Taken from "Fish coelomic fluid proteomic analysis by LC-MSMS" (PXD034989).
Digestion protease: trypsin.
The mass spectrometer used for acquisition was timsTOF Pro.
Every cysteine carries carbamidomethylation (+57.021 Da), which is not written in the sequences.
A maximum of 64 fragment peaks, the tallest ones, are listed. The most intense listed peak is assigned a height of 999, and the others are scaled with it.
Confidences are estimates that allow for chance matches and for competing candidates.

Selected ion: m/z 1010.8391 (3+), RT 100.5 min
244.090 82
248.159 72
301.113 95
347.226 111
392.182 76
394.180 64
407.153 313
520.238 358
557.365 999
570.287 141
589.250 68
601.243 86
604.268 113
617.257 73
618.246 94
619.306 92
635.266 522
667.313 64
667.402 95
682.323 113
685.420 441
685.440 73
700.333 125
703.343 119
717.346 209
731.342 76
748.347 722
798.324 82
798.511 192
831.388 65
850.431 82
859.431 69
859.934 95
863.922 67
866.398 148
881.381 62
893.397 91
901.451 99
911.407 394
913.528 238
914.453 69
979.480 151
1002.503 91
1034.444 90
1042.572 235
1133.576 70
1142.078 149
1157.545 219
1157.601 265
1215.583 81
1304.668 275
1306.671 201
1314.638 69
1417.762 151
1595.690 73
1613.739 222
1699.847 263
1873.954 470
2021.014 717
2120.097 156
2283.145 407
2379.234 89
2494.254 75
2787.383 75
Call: DQYLDIYVFGVGNEIFDEDIQPLVTK
How sure: almost certain
Modifications: none
Elemental formula: C140H208N30O45
Mass error: +1.5 ppm
Bonds covered: 19 of 25
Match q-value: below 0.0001
Observed mass: 3029.495 Da
Labelled peaks: 248.159 (y2+), 347.226 (y3+), 557.365 (y5+), 685.420 (y6+), 798.511 (y7+), 913.528 (y8+), 1042.572 (y9+), 1157.601 (y10+), 1304.668 (y11+), 1417.762 (y12+), 859.431 (y15++), 1873.954 (y17+), 2021.014 (y18+), 2120.097 (y19+), 2283.145 (y20+), 1142.078 (y20++), 2787.383 (y24+), 244.090 (b2+), 407.153 (b3+), 520.238 (b4+), 635.266 (b5+), 748.347 (b6+), 911.407 (b7+), 1157.545 (b9+), 1613.739 (b14+), 667.402 (y6-H2O+), 1699.847 (y15-H2O+), 850.431 (y15-H2O++), 1002.503 (y18-NH3++), 1133.576 (y20-NH3++), 2494.254 (y22-NH3+), 617.257 (b5-H2O+), 618.246 (b5-NH3+), 893.397 (b7-H2O+), 301.113 (int(GNE)), 392.182 (int(YLD)), 859.934 (y15++ iso1)